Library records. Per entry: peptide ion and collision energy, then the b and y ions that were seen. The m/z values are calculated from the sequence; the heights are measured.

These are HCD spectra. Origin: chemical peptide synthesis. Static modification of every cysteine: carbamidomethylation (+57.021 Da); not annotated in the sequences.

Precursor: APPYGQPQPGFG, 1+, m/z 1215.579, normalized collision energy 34
377.182 | 100 (y4+)
614.293 | 29 (b6+)
602.293 | 14 (y6+)
169.097 | 12 (b2+)
839.405 | 10 (b8+)
1144.542 | 10 (y11+)
223.108 | 8 (y2+)
266.150 | 6 (b3+)
280.129 | 5 (y3+)
486.235 | 5 (b5+)
429.213 | 4 (b4+)
711.346 | 4 (b7+)
505.241 | 2 (y5+)
1047.489 | 2 (y10+)
1140.547 | 1 (b11+)

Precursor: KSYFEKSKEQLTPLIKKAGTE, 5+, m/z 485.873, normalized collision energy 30
633.357 | 100 (y6+)
148.060 | 93 (y1+)
478.792 | 75 (y9++)
505.262 | 46 (y5+)
683.053 | 45 (y18+++)
548.317 | 34 (y15+++)
683.730 | 32 (b17+++)
746.441 | 32 (y7+)
529.316 | 30 (y10++)
591.016 | 29 (y16+++)
735.385 | 25 (b12++)
522.944 | 23 (b13+++)
634.030 | 18 (y17+++)
714.409 | 14 (y13++)
956.578 | 14 (y9+)
490.593 | 12 (b12+++)
216.134 | 11 (b2+)
317.182 | 11 (y6++)
526.266 | 11 (b4+)
585.858 | 11 (y11++)
655.309 | 11 (b5+)
859.525 | 11 (y8+)
373.724 | 9 (y7++)
379.198 | 9 (b3+)
249.108 | 7 (y2+)
499.769 | 7 (b8++)
519.307 | 7 (y14+++)
821.972 | 7 (y15++)
430.266 | 5 (y8++)

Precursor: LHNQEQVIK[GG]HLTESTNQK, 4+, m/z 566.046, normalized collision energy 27
706.878 | 100 (y11++)
756.412 | 75 (y12++)
650.336 | 50 (y10++)
750.353 | 36 (b6+)
622.294 | 32 (b5+)
251.150 | 28 (b2+)
671.355 | 28 (b10++)
706.337 | 26 (y6+)
807.384 | 26 (y7+)
375.680 | 23 (b6++)
493.252 | 20 (b4+)
562.297 | 19 (b13+++)
716.698 | 18 (y17+++)
820.442 | 18 (y13++)
311.651 | 16 (b5++)
849.421 | 14 (b7+)
529.267 | 13 (y9++)
147.113 | 11 (y1+)
886.458 | 10 (b14++)
671.012 | 9 (y16+++)
547.297 | 8 (y13+++)
920.468 | 8 (y8+)
1057.527 | 8 (y9+)
471.588 | 7 (y11+++)
727.897 | 7 (b11++)
425.214 | 6 (b7++)
490.262 | 6 (y4+)
504.611 | 6 (y12+++)
884.963 | 6 (y14++)
519.283 | 5 (b12+++)
365.193 | 4 (b3+)
705.691 | 4 (b17+++)
247.130 | 3 (b4++)
389.214 | 3 (y3+)
663.005 | 3 (b16+++)

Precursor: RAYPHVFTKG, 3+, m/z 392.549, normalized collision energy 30
313.164 | 100 (b5++)
391.209 | 74 (b3+)
625.320 | 39 (b5+)
362.698 | 35 (b6++)
488.262 | 35 (b4+)
204.134 | 19 (y2+)
305.182 | 15 (y3+)
452.250 | 14 (y4+)
436.232 | 13 (b7++)
551.319 | 11 (y5+)
228.146 | 8 (b2+)
486.756 | 5 (b8++)
688.378 | 5 (y6+)

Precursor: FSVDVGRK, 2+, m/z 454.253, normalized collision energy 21
574.331 | 100 (y5+)
337.203 | 88 (y6++)
673.399 | 86 (y6+)
380.719 | 66 (y7++)
235.108 | 62 (b2+)
459.304 | 55 (y4+)
760.431 | 39 (y7+)
360.235 | 33 (y3+)
449.203 | 33 (b4+)
147.113 | 6 (y1+)
548.271 | 5 (b5+)
287.669 | 3 (y5++)
334.176 | 3 (b3+)
303.214 | 2 (y2+)

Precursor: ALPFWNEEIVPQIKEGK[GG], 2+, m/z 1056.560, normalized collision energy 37
913.510 | 100 (y7+)
575.315 | 57 (y4+)
688.399 | 22 (y5+)
318.177 | 16 (y2+)
1012.579 | 15 (y8+)
261.156 | 11 (y1+)
282.181 | 9 (b3+)
185.128 | 6 (b2+)
447.220 | 4 (y3+)
816.457 | 3 (y6+)
987.457 | 3 (b8+)
1254.705 | 3 (y10+)
1497.791 | 3 (y12+)
615.329 | 2 (b5+)
1125.663 | 2 (y9+)
1383.748 | 2 (y11+)

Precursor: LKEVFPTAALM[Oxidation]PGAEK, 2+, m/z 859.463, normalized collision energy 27
1101.561 | 100 (y11+)
617.366 | 47 (b5+)
501.267 | 35 (y5+)
1248.629 | 29 (y12+)
147.113 | 24 (y1+)
242.186 | 24 (b2+)
371.229 | 24 (b3+)
470.297 | 24 (b4+)
802.921 | 12 (y15++)
1217.660 | 12 (b11+)
1347.698 | 12 (y13+)
1476.740 | 12 (y14+)
648.302 | 6 (y6+)
832.423 | 6 (y8+)

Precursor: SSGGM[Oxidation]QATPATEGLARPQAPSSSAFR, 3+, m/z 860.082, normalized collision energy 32
921.977 | 100 (y18++)
972.500 | 39 (y19++)
1008.019 | 27 (y20++)
1072.048 | 13 (y21++)
722.886 | 10 (y14++)
837.932 | 6 (y16++)
1047.522 | 5 (y10+)
787.408 | 4 (y15++)
175.119 | 3 (y1+)
289.114 | 3 (b4+)
436.150 | 3 (b5+)
635.245 | 3 (b7+)
873.450 | 3 (y17++)
564.208 | 2 (b6+)
637.834 | 2 (y12++)
736.293 | 2 (b8+)
751.373 | 2 (y7+)
602.315 | 1 (y11++)